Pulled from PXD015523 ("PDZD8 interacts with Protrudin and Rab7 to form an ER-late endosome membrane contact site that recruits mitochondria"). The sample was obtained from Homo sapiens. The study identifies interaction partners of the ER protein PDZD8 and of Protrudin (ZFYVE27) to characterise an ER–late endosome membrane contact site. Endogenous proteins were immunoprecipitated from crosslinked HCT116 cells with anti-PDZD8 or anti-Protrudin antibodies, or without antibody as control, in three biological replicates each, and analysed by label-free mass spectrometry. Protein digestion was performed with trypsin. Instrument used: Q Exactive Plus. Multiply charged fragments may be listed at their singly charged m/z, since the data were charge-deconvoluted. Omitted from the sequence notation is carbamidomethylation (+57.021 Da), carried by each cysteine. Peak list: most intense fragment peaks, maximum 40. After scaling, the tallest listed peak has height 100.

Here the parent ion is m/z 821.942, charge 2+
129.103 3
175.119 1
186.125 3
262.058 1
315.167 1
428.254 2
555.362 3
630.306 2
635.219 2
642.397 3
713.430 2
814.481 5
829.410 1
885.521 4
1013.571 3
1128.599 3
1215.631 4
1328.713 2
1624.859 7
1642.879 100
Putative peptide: GKELSDQATASPIVAR, confident, 99%
Modifications: none
Molecular formula: C69H119N21O25
Matched intensity: 92%
Source protein: WD repeat-containing protein 44 (WDR44, Q5JSH3)
Species: Homo sapiens
Measured neutral mass: 1641.869 Da
Residues whose order the peaks leave open: G1-K2, P12-A15
Peak annotations: 175.119 (y(1)), 186.125 (b(2)), 315.167 (b(3)), 428.254 (b(4)), 555.362 (y(5)), 630.306 (b(6)), 642.397 (y(6)), 713.430 (y(7)), 814.481 (y(8)), 829.410 (b(8)), 885.521 (y(9)), 1013.571 (y(10)), 1128.599 (y(11)), 1215.631 (y(12)), 1328.713 (y(13)), 1642.879 (p)